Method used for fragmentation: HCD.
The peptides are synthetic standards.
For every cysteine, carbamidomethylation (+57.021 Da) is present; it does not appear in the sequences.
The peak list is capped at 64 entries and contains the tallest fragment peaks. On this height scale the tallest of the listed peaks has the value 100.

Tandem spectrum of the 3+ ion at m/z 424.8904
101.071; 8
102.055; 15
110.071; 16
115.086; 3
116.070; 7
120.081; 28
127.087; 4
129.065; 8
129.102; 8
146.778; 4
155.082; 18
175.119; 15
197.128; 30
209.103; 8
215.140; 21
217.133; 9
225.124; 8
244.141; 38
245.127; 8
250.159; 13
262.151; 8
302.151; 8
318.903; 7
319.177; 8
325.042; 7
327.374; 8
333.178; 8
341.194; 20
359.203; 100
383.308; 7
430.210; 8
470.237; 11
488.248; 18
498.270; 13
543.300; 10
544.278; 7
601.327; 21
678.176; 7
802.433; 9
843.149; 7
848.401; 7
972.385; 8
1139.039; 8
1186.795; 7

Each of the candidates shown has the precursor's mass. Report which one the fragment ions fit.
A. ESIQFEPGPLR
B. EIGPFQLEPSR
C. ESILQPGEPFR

Selected: B, EIGPFQLEPSR.

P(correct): 0.99
Interpreted peaks: 101.071 imm(Q); 102.055 a1; 120.081 imm(F); 127.087 internal GP-28; 155.082 internal GP; 175.119 y1; 215.140 a2; 225.124 b2-18; 244.141 y2-18; 245.127 y2-17; 262.151 y2; 302.151 internal GPF; 341.194 y3-18; 359.203 y3; 430.210 internal GPFQ; 470.237 y4-18; 488.248 y4; 544.278 b5; 601.327 y5